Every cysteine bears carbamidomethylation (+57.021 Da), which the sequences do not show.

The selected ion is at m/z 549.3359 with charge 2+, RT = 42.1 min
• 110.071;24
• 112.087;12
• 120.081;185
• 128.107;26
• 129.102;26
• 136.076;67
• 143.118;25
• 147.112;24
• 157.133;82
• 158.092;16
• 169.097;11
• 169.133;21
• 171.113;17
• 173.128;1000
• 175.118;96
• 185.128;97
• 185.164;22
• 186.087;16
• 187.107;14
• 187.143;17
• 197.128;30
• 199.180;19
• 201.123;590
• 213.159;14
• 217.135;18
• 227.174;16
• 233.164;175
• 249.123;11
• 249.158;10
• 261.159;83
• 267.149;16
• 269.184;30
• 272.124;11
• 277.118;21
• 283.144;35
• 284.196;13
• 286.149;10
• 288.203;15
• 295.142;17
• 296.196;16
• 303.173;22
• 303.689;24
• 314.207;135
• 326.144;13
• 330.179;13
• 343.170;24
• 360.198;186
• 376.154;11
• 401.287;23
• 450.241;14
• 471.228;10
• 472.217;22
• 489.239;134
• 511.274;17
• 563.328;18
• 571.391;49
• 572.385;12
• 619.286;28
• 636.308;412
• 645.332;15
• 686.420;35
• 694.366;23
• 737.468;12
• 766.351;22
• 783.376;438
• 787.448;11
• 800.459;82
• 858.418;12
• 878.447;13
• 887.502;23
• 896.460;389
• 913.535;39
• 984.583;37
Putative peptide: IAINDGILLR (highly likely)
Mods: none; Molecular formula: C49H88N14O14; Mass error: -2.9 ppm; Share of listed intensity explained: 10%; Bond coverage: 8 of 9; Specificity: one end was not made by the enzyme; Order not fixed by the main ion series: G6-I7
Fragment ions:
y1	175.118
y2	288.203
y3	401.287
y5	571.391
y6	686.420
y7	800.459
y9	984.583
b2	185.128
y1-NH3	158.092
a2	157.133
imm. R-NH3	112.087

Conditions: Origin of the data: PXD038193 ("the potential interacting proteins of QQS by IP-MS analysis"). Species sampled: Arabidopsis thaliana. Sample details: material: anthers; time: flower stage 12-15; genotype: wild type; extract: anti-FLAG immunoprecipitation. Peptides were generated by digestion with trypsin. Spectra were recorded on LTQ using HCD fragmentation.